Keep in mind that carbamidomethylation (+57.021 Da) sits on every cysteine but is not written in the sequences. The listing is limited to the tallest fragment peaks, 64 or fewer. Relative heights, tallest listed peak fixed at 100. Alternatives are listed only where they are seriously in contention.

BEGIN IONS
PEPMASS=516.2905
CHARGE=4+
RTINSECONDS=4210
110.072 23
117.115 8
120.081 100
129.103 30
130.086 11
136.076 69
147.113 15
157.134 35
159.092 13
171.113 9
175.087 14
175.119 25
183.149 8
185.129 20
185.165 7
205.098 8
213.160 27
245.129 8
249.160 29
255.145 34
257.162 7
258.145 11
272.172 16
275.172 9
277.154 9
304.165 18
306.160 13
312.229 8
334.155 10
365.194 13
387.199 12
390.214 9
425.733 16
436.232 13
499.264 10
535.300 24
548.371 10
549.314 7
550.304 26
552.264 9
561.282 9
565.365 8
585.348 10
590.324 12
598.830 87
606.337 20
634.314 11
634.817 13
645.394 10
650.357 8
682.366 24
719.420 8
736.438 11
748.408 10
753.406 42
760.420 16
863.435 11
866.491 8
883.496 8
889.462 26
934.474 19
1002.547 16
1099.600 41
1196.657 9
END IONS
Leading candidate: LALNHVAFPPLEDKLEQK [0.99]
Modifications: none
Calculated mass: 2061.1259 Da
Precursor mass error: +3.4 ppm
Share of listed intensity explained: 50%
Cleavages seen: 12 of 17
Protein match: Signal recognition particle subunit SRP68 (SRP68, Q9UHB9)
Location: 593-610
Protein's organism: Homo sapiens
Precursor neutral mass: 2061.133 Da
Peak labels: y1 (147.113), y2 (275.172), y5 (645.394), y6 (760.420), y7 (889.462), y8 (1002.547), y9 (1099.600), y9 2+ (550.304), y10 (1196.657), y10 2+ (598.830), y17 3+ (650.357), b2 (185.129), b5 (549.314), b7 (719.420), b8 (866.491), y1-H2O (129.103), y1-NH3 (130.086), y2-H2O (257.162), y2-NH3 (258.145), y7-H2O 2+ (436.232), y13-H2O 2+ (748.408), a2 (157.134), int(VA) (171.113), int(FP) (245.129), int(LNH) (365.194), int(PPLED) (552.264), H immonium (110.072), F immonium (120.081)

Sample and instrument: Sample: Homo sapiens. Sample conditions: material: kidney tissue; method: LC-MS/MS, Q Exactive HF. Fragmentation: HCD.